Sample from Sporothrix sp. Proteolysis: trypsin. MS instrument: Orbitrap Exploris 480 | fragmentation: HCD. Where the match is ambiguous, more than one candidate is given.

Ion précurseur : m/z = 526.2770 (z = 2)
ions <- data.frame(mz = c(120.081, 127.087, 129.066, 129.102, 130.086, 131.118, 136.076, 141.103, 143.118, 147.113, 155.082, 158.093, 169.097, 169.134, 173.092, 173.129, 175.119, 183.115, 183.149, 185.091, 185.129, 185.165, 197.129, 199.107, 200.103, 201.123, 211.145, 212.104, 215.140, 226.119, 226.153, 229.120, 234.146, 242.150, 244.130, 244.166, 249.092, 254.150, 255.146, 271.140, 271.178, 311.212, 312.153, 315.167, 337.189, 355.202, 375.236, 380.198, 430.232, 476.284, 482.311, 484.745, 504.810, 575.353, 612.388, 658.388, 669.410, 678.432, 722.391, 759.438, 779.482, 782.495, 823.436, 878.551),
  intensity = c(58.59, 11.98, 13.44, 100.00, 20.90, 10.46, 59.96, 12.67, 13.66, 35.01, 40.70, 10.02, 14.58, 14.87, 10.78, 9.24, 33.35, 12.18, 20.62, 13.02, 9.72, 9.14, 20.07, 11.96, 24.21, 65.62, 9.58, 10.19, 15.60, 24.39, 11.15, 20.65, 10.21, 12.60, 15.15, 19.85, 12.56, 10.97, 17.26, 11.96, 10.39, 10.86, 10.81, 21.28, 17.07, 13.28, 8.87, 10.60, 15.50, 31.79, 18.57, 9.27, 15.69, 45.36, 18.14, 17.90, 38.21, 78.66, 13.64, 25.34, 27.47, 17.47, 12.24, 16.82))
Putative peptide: DLTM[Oxidation]VTLSR
Chance of being right: 99%
PTMs: oxidation on M4
Molecular formula: C43H78N12O16S
Theoretical neutral mass: 1050.5379 Da
Precursor mass error: +1.4 ppm
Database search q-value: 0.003
Peak labels:
- 175.119: y1
- 375.236: y3
- 476.284: y4
- 575.353: y5
- 722.391: y6
- 823.436: y7
- 229.120: b2
- 158.093: y1-NH3
- 658.388: y6-CH4SO
- 759.438: y7-CH4SO
- 312.153: b3-H2O
- 201.123: a2